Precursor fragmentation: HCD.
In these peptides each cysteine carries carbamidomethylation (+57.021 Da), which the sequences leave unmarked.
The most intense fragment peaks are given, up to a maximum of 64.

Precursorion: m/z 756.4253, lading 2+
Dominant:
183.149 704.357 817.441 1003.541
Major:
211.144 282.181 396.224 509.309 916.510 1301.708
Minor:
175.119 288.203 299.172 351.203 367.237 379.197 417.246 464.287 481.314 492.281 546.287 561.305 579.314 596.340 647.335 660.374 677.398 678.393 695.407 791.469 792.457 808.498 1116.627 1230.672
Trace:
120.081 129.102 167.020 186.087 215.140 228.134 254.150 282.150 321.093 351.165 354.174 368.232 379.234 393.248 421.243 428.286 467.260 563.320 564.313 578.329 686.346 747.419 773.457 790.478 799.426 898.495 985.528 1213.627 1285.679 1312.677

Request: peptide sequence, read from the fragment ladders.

Precursor neutral mass is 1510.836 Da (m/z 756.4253, charge state 2+).

The y series goes from the C-terminus, and its starting value is water plus a proton (19.018):
y1 175.119: +156.101 = R
y2 288.203: +113.084 = L/I
y3 417.246: +129.043 = E
y4 546.287: +129.041 = E
y5 647.335: +101.048 = T
y6 704.357: +57.022 = G
y7 817.441: +113.084 = L/I
y8 916.510: +99.069 = V
y9 1003.541: +87.031 = S
y10 1116.627: +113.086 = L/I
y11 1230.672: +114.045 = N
y12 1301.708: +71.036 = A
From the last y ion to the whole peptide (MH+): 210.14 = a gap that may be L/I + P (this step gives no order)

b ladder, starting at 1.007 for a proton, read from the N-terminus:
b2 211.144: +210.137 = a gap that may be L/I + P (this step gives no order)
b3 282.181: +71.037 = A
b4 396.224: +114.043 = N
b5 509.309: +113.085 = L/I
b6 596.340: +87.031 = S
b7 695.407: +99.067 = V
b8 808.498: +113.091 = L/I

Combined: [gap 210.137]ANLSVLGTEELR. These steps give only the mass of each gap. Read L as L or I.

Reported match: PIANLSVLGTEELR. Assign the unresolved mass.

210.137: PI, 210.137 by calculation
Total: 1510.836 Da calculated, 1510.836 Da from the precursor.

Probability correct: 0.99
Interpreted peaks:
* 1003.54 = y9
* 704.36 = y6
* 817.44 = y7
* 183.15 = a2
* 1301.71 = y12
* 211.14 = b2
* 509.31 = b5
* 282.18 = b3
* 396.22 = b4
* 916.51 = y8
* 1230.67 = y11
* 492.28 = b5-NH3
* 288.20 = y2
* 677.40 = b7-H2O
* 1116.63 = y10
* 481.31 = a5
* 647.34 = y5
* 791.47 = b8-NH3
* 379.20 = b4-NH3
* 596.34 = b6
* 579.31 = b6-NH3
* 546.29 = y4
* 808.50 = b8
* 175.12 = y1
* 299.17 = int. IAN
* 695.41 = b7
* 417.25 = y3
* 790.48 = b8-H2O
* 186.09 = int. AN
* 985.53 = y9-H2O
* 747.42 = prec-H2O++
* 578.33 = b6-H2O
* 686.35 = y6-H2O
* 228.13 = int. NL
* 799.43 = y7-H2O
* 898.50 = y8-H2O